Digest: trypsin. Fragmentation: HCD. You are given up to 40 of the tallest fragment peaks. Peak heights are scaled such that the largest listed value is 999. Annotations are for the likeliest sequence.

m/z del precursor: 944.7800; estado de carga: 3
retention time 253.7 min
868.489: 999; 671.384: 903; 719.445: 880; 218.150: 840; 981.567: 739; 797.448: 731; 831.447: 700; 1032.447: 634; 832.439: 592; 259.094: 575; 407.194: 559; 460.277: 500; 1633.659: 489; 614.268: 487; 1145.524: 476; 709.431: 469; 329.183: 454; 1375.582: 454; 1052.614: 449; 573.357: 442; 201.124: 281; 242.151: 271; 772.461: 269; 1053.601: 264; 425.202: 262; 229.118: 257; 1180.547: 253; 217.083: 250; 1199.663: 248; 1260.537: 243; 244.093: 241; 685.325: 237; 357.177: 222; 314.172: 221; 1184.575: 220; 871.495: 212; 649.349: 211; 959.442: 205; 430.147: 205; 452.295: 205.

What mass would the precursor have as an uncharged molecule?
2831.318 Da. Working: subtract the proton mass 1.00728 from the m/z, then multiply by 3.

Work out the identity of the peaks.
m/z 218.150: y2 +AK
m/z 460.277: y4 +IE
m/z 573.357: y5 +L
m/z 797.448: y7 +SH
m/z 868.489: y8 +A
m/z 981.567: y9 +L
m/z 1052.614: y10 +A
m/z 1199.663: y11 +F
m/z 1032.447: b9
m/z 1145.524: b10 +L
m/z 1260.537: b11 +D
m/z 1375.582: b12 +D
m/z 1633.659: b14 +EE
m/z 201.124: y2-NH3
m/z 329.183: y3-H2O
m/z 229.118: int(LD)
m/z 259.094: int(EE)
m/z 314.172: int(IEA)

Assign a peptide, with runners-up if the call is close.
[Carbamyl]-LSDVDRDGMLDDEEFALASHLIEAK, confident

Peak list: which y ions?
y2, y4, y5, y7, y8, y9, y10 and y11.

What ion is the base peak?
m/z 868.489 is due to y8, that is, the last 8 residues (ASHLIEAK), charge 1+.

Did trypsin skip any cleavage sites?
Missed after R6; count 1.

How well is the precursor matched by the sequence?
Taking 944.7834 as the calculated m/z, the error equals -3.6 ppm.